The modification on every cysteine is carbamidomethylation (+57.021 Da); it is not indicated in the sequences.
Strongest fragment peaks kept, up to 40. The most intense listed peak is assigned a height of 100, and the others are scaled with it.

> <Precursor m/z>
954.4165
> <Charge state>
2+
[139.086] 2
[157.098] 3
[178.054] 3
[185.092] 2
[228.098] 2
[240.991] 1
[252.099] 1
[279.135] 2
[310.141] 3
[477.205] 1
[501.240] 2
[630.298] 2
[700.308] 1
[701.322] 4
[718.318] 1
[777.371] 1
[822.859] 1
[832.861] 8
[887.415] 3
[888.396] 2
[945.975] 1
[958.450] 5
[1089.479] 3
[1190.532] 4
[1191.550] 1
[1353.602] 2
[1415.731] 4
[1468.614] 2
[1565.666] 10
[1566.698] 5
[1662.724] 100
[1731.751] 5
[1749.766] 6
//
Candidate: ASSPPDYTMAWAEYYR
Posterior probability: 99%
Explained intensity: 82%; Bonds covered: 12 of 15; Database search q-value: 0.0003; Source protein: Far upstream element-binding protein 3 (FUBP3, Q96I24); Position in protein: 537-552; Organism: Homo sapiens; Observed mass: 1906.818 Da
Peak labels:
157.10: internal-SP-CO
185.09: internal-SP
228.10: b3-H2O
310.14: internal-PPD
501.24: y3
630.30: y4
701.32: y5
718.32: b7
822.86: y13-H2O++
887.42: y6
958.45: y7
1089.48: y8
1190.53: y9
1353.60: y10
1468.61: y11
1565.67: y12
1662.72: y13
1731.75: y14-H2O
1749.77: y14

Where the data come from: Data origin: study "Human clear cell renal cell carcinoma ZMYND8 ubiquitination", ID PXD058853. The biological source of the sample is Homo sapiens. Conditions of this sample: strain: HEK293T; material: cell lysate immunoprecipitate; genotype: overexpression of tagged ZMYND8, ubiquitin and SPOP. Peptides were produced with trypsin as the protease. The instrument used was LTQ Orbitrap Elite. Fragment peaks have been charge-reduced to 1+ wherever their charge could be determined.